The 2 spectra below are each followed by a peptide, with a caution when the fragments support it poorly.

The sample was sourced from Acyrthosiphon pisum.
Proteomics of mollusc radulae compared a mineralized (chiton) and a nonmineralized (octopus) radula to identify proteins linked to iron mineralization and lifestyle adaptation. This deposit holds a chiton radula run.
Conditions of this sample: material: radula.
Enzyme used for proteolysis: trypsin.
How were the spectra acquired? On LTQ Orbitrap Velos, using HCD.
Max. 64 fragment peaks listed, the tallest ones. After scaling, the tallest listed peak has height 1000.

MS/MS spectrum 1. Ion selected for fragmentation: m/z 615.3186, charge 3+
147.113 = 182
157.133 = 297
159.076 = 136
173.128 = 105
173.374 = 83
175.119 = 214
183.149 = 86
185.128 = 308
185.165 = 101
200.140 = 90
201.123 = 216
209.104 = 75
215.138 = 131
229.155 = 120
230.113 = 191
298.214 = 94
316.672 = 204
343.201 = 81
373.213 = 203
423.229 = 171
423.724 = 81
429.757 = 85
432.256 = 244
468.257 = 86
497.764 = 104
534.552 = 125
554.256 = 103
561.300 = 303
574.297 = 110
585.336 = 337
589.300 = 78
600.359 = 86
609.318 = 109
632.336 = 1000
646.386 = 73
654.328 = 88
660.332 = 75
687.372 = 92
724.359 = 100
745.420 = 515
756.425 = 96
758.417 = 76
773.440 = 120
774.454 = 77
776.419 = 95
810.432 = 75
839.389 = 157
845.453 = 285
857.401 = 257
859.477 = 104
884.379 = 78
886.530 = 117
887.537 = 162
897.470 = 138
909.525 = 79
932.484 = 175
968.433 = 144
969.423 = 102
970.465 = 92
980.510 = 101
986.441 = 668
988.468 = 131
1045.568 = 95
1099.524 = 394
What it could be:
1. SPSPDTTVSNIIGSEINI | 40%
2. LSPVTSPYNSPC(cam)PLRR | 10%
More than one sequence is compatible with the scan.
Fragment ions, assuming the first:
- parent-H2O+++, 609.318
- y6, 632.336
- y7, 745.420
- b10-H2O, 968.433
- b10-NH3, 969.423
- b10, 986.441
- b11, 1099.524

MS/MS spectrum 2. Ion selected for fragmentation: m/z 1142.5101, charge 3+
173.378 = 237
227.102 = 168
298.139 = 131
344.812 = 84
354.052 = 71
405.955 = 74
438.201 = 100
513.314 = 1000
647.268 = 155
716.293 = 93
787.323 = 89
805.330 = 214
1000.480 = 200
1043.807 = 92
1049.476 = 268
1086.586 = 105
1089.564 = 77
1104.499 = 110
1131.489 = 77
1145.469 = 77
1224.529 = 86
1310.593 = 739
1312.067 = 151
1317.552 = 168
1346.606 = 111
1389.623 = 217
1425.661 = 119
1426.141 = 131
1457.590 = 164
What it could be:
1. EM(ox)DTIQASSC(cam)ENN(deam)LKEVLKSNEC(cam)EPAHFK | 25%
2. EM(ox)DTIQASSC(cam)EN(deam)NLKEVLKSNEC(cam)EPAHFK | 25%
3. EM(ox)DTIQASSC(cam)ENNLKEVLKSNEC(cam)EPAHFK as its M+1 isotope | 5%
The extra dalton could be deamidation or an isotope peak.
Fragment ions, assuming the first:
- b6-H2O, 716.293
- b7-H2O, 787.323
- b7, 805.330
- b19++, 1104.499
- y9, 1131.489
- y11, 1346.606